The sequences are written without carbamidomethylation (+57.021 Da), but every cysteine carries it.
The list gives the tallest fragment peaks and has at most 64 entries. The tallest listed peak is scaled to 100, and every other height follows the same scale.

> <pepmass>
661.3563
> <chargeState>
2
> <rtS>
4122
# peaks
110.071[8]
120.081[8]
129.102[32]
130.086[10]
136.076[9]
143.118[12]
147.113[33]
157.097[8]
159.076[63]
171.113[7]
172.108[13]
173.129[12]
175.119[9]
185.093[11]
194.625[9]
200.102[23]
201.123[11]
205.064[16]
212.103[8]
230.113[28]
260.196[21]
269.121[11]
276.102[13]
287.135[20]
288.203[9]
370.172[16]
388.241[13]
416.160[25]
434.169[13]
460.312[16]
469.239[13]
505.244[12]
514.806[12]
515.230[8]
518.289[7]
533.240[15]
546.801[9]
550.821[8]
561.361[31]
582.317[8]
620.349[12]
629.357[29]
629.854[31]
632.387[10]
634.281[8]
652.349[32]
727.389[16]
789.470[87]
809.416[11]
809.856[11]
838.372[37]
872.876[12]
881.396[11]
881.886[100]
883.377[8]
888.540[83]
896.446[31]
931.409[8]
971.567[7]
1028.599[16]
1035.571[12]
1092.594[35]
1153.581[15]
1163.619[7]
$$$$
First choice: TGAGM(+15.99)VEVTSLLK
ID confidence: confident
Modified residues: oxidation on M5
Molecular formula: C56H100N14O20S
Calculated mass: 1320.6959 Da
Intensity explained: 64%
Cleavages seen: 9 of 12
Protein: Zinc finger protein 644 (ZNF644, Q9H582)
Protein positions: 1296-1308
Protein's organism: Homo sapiens
Neutral mass: 1320.698 Da
Order not fixed by the main ion series: T1-G2, E7-V8, S10-L11
Assigned peaks: 147.113 y1, 260.196 y2, 460.312 y4, 561.361 y5, 789.470 y7, 888.540 y8, 1035.571 y9, 518.289 y9²⁺, 1092.594 y10, 546.801 y10²⁺, 582.317 y11²⁺, 159.076 b2, 230.113 b3, 287.135 b4, 434.169 b5, 533.240 b6, 129.102 y1-H2O, 130.086 y1-NH3, 1028.599 y10-CH4SO, 514.806 y10-CH4SO²⁺, 212.103 b3-H2O, 269.121 b4-H2O, 370.172 b5-CH4SO, 416.160 b5-H2O, 469.239 b6-CH4SO, 515.230 b6-H2O, 931.409 b10-H2O, 505.244 a6, 629.357 prec-CH4SO²⁺, 652.349 prec-H2O²⁺, 173.129 VT-CO internal, 201.123 VT internal, 205.064 GM(+15.99) internal, 276.102 AGM(+15.99) internal, 629.854 prec-CH4SO²⁺ isotope

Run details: Biological source: Homo sapiens. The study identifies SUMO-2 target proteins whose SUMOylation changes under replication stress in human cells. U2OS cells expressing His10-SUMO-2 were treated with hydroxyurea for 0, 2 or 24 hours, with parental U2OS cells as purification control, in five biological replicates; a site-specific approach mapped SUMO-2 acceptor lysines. The protease here was trypsin. Note that fragmentation was by HCD.